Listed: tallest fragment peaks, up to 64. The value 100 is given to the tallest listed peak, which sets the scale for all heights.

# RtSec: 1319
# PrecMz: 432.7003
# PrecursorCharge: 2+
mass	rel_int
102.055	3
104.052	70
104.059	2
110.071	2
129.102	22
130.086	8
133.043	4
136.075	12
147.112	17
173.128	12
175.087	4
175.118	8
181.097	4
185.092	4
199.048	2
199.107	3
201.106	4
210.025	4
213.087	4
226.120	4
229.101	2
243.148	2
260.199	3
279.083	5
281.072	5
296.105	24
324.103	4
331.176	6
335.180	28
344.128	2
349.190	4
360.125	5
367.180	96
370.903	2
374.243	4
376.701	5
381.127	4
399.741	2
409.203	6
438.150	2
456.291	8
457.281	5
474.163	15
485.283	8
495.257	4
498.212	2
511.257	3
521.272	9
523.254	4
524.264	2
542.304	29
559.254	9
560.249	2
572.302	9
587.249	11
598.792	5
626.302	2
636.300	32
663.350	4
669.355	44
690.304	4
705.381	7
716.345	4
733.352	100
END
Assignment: MPDM[Oxidation]NIK, near certain, 99%
Elemental formula: C35H61N9O12S2
Calculated mass: 863.3881 Da
Precursor mass error: -2.4 ppm
Backbone bonds with an ion: 6 of 6
Protein match: Neuroblast differentiation-associated protein AHNAK (AHNAK, Q09666)
Position in protein: 3533-3539
Organism: Homo sapiens
Neutral mass: 863.386 Da
Order not fixed by the main ion series: none
Peak labels:
y6 733.352
y6^2+ 367.180
M immonium 104.052
y6-64 669.355
y5 636.300
y6-64^2+ 335.180
y1-18 129.102
y1 147.112
internal-PDM[Oxidation]N 474.163
internal-PDM[Oxidation]NI 587.249
y4 521.272
y5-64 572.302
y1-17 130.086
a2 201.106
y3 374.243
internal-PD-28 185.092
internal-PD 213.087
y2 260.199
b2 229.101
b3 344.128

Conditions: The sample was taken from Homo sapiens. Peptides were generated by digestion with trypsin. Ion dissociation was performed by HCD.